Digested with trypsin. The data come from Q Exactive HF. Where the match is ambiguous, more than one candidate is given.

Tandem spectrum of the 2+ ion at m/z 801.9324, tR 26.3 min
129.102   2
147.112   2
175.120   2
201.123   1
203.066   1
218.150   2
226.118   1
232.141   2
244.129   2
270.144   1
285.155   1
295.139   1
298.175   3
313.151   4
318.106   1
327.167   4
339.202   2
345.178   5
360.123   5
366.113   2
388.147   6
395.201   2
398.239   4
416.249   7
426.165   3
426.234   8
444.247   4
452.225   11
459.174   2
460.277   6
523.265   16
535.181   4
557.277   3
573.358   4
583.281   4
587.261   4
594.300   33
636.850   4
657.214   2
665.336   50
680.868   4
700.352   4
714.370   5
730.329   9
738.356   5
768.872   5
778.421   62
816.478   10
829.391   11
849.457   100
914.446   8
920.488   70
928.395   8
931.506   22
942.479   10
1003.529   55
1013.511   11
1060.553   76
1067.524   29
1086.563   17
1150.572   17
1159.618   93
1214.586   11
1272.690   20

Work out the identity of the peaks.
147.112 (y1), 218.150 (y2), 460.277 (y4), 573.358 (y5), 816.478 (y7), 931.506 (y8), 1060.553 (y9), 1159.618 (y10), 1272.690 (y11), 636.850 (y11^2+), 244.129 (b3), 444.247 (b5), 201.123 (y2-NH3), 226.118 (b3-H2O), 313.151 (b4-H2O), 426.234 (b5-H2O), 129.102 (a2), 416.249 (a5), 345.178 (int GSSL), 459.174 (int VEDD)

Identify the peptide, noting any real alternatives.
VGSSLVEDDKIELAK [0.99]
Looks chimeric with: SDNAM[Oxidation]M[Oxidation]AALAAAGYGR, 2+, precursor 801.36. Ions: 175.120 (y1), 203.066 (b2), 232.141 (y2), 388.147 (b4), 395.201 (y3), 452.225 (y4), 535.181 (b5), 594.300 (y6), 665.336 (y7), 778.421 (y8), 849.457 (y9), 920.488 (y10), 1067.524 (y11)